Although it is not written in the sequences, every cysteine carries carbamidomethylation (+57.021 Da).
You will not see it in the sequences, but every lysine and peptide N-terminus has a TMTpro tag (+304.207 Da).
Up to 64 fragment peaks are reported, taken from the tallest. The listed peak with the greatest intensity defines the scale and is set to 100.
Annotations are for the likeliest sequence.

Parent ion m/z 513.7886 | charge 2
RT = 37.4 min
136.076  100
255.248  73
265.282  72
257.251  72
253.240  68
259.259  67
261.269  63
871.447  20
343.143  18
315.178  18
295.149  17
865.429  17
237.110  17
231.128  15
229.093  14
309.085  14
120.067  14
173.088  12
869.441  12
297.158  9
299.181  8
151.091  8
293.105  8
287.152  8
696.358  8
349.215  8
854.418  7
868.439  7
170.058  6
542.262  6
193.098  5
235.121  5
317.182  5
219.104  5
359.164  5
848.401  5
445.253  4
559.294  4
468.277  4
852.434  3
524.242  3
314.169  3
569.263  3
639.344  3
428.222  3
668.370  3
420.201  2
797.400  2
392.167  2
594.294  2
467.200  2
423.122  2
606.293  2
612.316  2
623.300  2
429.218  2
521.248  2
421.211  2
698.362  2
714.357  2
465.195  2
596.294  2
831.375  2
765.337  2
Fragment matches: y5 445.253; y6 559.294; b1 468.277; b3 639.344; b4 696.358; y5-NH3 428.222; y6-NH3 542.262; a4 668.370; immonium Y 136.076
Putative peptide: YNGGVGR
How sure: fairly confident
Formula: C38[13C]7H72N12[15N]2O13 | Theoretical neutral mass: 1025.5579 Da | Bonds covered: 4 of 6 | Measured neutral mass: 1025.563 Da | Residues whose order the peaks leave open: V5-R7

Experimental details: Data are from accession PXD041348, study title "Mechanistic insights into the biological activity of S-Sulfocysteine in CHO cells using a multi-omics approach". The sample was prepared from Cricetulus griseus. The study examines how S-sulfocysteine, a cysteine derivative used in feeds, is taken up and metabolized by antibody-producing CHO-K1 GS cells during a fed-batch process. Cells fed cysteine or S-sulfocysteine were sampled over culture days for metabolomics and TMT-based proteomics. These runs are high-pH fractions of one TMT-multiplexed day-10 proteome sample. Recorded for this sample: run type: fraction series; strain: CHO-K1 GS; material: cells; extract: tryptic peptides, high pH reversed-phase fraction; fraction: fraction 2. The peptides come from proteins digested with trypsin. The measurements were made on timsTOF Pro.